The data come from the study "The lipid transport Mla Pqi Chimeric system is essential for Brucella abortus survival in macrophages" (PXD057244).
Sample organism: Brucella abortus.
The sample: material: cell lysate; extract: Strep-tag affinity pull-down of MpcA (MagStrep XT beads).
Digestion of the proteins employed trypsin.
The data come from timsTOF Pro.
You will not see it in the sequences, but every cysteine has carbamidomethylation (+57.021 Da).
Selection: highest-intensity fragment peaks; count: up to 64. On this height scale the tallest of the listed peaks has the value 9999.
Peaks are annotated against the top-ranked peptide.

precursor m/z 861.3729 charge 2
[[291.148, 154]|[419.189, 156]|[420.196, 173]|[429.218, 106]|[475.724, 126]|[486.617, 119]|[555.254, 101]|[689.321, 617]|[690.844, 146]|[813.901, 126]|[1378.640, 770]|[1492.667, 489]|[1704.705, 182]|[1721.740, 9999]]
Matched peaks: [(419.189, "y3"), (475.724, "y7^2+"), (689.321, "y12^2+"), (1492.667, "y13"), (1721.740, "prec")]
Suggested sequence: NDDPTAASRPYDEDR
Reliability: probable, 90%
Modifications: none; Chemical formula: C69H104N22O30; Calculated mass: 1720.7289 Da; Intensity explained: 86%; Backbone bonds with an ion: 4 of 14; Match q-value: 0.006; Protein match: 3-oxoacyl-[acyl-carrier-protein] synthase 2 (fabF, Q57EQ6); Protein positions: 220-234; Order taken from the database: N1-D2, P4-S8, R9-D12, E13-R15